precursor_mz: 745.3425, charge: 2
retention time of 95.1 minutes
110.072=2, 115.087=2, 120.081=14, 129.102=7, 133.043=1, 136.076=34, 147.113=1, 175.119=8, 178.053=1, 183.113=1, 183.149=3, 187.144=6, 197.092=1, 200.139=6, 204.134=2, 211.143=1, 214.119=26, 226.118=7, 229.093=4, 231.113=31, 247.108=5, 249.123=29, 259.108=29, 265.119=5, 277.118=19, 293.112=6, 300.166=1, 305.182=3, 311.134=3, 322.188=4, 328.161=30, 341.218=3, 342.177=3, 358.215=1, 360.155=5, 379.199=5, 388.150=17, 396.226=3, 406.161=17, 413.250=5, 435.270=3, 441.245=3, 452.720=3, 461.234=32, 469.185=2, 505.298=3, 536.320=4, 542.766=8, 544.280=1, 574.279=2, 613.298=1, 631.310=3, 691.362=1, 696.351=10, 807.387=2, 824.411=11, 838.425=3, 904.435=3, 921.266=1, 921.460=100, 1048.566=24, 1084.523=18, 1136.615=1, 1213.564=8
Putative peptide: EFEYPQC[Carbamidomethyl]TIFR
Reliability: near certain
Modified residues: carbamidomethylation on C7
Matched intensity: 65%
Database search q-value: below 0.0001
From protein: MYND-type domain-containing protein (NEMVEDRAFT_v1g196111, A7RER7)
Protein positions: 268-278
Taxon: Nematostella vectensis
Precursor neutral mass: 1488.670 Da
Stretches of unproven order: E1-F2
Matched peaks: 120.081 F immonium | 133.043 C(cam) immonium | 136.076 Y immonium | 175.119 y1 | 226.118 int(PQ) | 249.123 a2 | 259.108 b2-H2O | 265.119 int(EY-CO) | 277.118 b2 | 293.112 int(EY) | 322.188 y2 | 388.150 b3-H2O | 406.161 b3 | 435.270 y3 | 452.720 y7-NH3(2+) | 461.234 y7(2+) | 536.320 y4 | 542.766 y8(2+) | 696.351 y5 | 807.387 y6-NH3 | 824.411 y6 | 904.435 y7-NH3 | 921.460 y7 | 1084.523 y8 | 1213.564 y9

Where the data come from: The biological material was derived from Nematostella vectensis. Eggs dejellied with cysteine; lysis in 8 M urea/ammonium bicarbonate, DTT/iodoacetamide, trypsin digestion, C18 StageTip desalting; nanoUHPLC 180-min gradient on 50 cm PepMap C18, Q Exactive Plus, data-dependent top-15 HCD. Digestion: trypsin. Fragmented using HCD.